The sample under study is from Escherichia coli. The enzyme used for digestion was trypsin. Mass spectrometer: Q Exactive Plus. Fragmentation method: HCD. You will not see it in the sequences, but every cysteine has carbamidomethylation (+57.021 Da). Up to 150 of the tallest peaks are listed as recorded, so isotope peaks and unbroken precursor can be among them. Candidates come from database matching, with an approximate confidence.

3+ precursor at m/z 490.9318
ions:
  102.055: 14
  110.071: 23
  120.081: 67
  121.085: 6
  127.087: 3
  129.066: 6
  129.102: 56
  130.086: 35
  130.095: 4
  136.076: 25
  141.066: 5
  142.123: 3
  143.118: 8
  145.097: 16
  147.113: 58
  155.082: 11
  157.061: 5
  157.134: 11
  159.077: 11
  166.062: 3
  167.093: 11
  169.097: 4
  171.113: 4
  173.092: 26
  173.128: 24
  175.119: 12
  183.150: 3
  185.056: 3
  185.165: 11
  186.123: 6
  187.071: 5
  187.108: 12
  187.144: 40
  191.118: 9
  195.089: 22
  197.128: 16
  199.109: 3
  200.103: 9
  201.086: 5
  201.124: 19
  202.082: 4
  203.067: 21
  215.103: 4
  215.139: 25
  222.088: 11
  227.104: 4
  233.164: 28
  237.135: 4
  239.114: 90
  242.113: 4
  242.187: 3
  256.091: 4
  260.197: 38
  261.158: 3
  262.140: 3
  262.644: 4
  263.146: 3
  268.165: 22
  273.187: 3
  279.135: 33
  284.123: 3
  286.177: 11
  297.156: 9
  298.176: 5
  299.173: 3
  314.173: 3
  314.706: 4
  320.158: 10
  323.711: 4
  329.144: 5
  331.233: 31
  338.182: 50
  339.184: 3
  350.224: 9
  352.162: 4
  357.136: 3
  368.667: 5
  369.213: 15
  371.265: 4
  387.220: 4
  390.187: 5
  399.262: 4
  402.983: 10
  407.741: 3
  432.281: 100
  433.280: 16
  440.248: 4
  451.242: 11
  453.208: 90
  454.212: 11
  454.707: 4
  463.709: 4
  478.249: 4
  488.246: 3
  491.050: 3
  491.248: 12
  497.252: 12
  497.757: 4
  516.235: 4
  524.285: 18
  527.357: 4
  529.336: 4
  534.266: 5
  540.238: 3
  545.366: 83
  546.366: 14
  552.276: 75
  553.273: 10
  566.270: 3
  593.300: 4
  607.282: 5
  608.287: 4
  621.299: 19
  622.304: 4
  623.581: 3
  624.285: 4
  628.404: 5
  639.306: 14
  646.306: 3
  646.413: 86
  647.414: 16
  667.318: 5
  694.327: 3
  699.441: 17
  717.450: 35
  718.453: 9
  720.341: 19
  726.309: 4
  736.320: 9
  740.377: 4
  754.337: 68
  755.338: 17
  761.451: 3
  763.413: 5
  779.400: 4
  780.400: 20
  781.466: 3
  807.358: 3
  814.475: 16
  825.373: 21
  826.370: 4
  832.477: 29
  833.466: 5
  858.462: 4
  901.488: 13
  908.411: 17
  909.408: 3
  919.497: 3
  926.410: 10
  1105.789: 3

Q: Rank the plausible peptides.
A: THVDVSDATLTALK
Confidence in the match: 99%

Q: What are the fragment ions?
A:
- 432.28: y4
- 453.21: b4
- 239.11: b2
- 646.41: y6
- 545.37: y5
- 552.28: b5
- 754.34: b7
- 147.11: y1
- 129.10: y1-H2O
- 338.18: b3
- 187.14: TL-CO internal
- 260.20: y2
- 130.09: y1-NH3
- 717.45: y7
- 331.23: y3
- 832.48: y8
- 173.09: AT internal
- 215.14: TL internal
- 110.07: immonium H
- 268.17: ATL-H2O internal
- 203.07: SD internal
- 825.37: b8
- 621.30: b6-H2O
- 524.29: a5
- 755.34: b7 13C
- 699.44: y7-H2O
- 908.41: b9-H2O
- 647.41: y6 13C
- 145.10: AT-CO internal
- 197.13: TL-H2O internal
- 546.37: y5 13C
- 639.31: b6
- 187.11: VS internal
- 159.08: DA-CO internal
- 286.18: ATL internal
- 454.21: b4 13C
- 155.08: AT-H2O internal
- 320.16: b6 2+
- 736.32: b7-H2O
- 718.45: y7 13C
- 350.22: y7-H2O 2+
- 368.67: b7-H2O 2+
- 187.07: DA internal
- 534.27: b5-H2O
- 628.40: y6-H2O
- 169.10: VS-H2O internal
- 314.71: y6-H2O 2+
- 463.71: b9 2+
- 237.14: HV internal
- 826.37: b8 13C
- 323.71: y6 2+
- 527.36: y5-H2O
- 399.26: LTAL internal
- 215.10: VD internal
- 352.16: HVD internal
- 454.71: b9-H2O 2+
- 622.30: b6-H2O 13C
- 339.18: b3 13C
- 185.06: SD-H2O internal
- 909.41: b9-H2O 13C
- 273.19: y5 2+
- 807.36: b8-H2O
- 407.74: y8-H2O 2+
- 242.19: y2-H2O
- 314.17: VDV internal